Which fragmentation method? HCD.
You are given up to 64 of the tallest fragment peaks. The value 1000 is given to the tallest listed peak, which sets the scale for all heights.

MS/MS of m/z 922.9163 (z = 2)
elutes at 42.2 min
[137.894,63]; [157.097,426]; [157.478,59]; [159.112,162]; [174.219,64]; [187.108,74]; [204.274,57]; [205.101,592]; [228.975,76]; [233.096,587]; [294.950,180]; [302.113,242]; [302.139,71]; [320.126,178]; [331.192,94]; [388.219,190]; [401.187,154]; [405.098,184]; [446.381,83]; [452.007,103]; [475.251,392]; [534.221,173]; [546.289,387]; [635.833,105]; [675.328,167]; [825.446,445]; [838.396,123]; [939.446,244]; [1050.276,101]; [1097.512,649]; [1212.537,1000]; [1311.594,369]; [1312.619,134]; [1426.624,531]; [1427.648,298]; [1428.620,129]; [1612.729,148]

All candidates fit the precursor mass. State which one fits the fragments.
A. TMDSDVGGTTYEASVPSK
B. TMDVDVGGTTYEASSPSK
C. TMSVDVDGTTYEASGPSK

The answer is TMSVDVDGTTYEASGPSK, option C. Looking at matched b and y ions, we get 3 for A, 3 for B and 15 for C.

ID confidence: 0.99
Peak identities: 159.112 internal SV-CO | 187.108 internal SV | 205.101 a2 | 233.096 b2 | 302.113 b3-H2O | 320.126 b3 | 331.192 y3 | 388.219 y4 | 401.187 b4-H2O | 475.251 y5 | 534.221 b5 | 546.289 y6 | 675.328 y7 | 838.396 y8 | 939.446 y9 | 1097.512 y11 | 1212.537 y12 | 1311.594 y13 | 1426.624 y14 | 1612.729 y16